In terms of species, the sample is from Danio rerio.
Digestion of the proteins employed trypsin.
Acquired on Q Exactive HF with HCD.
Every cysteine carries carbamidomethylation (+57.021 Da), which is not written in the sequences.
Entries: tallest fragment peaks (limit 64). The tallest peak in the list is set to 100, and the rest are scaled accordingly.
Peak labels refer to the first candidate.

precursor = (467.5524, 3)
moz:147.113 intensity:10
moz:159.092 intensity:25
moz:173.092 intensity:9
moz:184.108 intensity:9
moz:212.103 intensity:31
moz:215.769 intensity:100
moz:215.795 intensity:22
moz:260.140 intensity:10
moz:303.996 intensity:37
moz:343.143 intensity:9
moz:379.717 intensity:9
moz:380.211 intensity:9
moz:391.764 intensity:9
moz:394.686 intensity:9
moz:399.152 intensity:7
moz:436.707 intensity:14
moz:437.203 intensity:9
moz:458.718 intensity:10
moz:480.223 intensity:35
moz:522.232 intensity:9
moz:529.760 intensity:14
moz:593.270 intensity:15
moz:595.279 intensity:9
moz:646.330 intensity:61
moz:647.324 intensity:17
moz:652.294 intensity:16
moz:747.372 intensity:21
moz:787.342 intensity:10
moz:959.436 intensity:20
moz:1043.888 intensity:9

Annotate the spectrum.
147.113,y1+
522.232,y4+
593.270,y5+
787.342,y7+
959.436,y9+
480.223,y9++
529.760,y10++
595.279,y11++
652.294,y12++
212.103,b2+
343.143,b3+
173.092,y3-NH3++
184.108,a2+

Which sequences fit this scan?
PNMVTAGHACSQK, secure

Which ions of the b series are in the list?
b2 and b3.